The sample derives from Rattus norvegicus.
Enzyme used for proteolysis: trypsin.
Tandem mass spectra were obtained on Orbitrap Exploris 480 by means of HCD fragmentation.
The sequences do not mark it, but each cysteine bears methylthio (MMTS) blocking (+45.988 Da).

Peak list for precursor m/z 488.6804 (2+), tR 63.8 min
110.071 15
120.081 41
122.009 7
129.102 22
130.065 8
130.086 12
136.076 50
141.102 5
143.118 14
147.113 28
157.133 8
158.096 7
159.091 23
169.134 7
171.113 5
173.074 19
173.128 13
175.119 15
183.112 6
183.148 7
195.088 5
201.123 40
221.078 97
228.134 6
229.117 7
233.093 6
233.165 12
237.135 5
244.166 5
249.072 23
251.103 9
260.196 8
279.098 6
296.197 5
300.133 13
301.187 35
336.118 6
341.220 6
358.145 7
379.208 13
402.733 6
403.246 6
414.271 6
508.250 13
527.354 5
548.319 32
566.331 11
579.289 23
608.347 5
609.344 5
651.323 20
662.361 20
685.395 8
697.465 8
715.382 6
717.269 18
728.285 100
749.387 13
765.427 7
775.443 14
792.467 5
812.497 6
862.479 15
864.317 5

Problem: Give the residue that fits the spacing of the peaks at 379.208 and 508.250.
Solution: Here the gap is 129.042, a match for glutamate (E) with its residue mass of 129.043.

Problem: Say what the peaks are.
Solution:
175.119	y1
379.208	y3
508.250	y4
579.289	y5
728.285	y6
249.072	b2
122.009	a1
221.078	a2
120.081	F immonium

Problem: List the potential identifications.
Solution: CVCAEGFR
Confidence in the match: 0.99
Runners-up: none in contention

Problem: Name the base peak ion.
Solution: Assignment for m/z 728.285: y6, i.e. the last 6 residues (CAEGFR), charge 1+.

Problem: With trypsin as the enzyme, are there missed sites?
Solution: Zero.

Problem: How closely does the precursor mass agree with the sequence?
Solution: Taking 488.6790 as the calculated m/z, the error equals +2.8 ppm.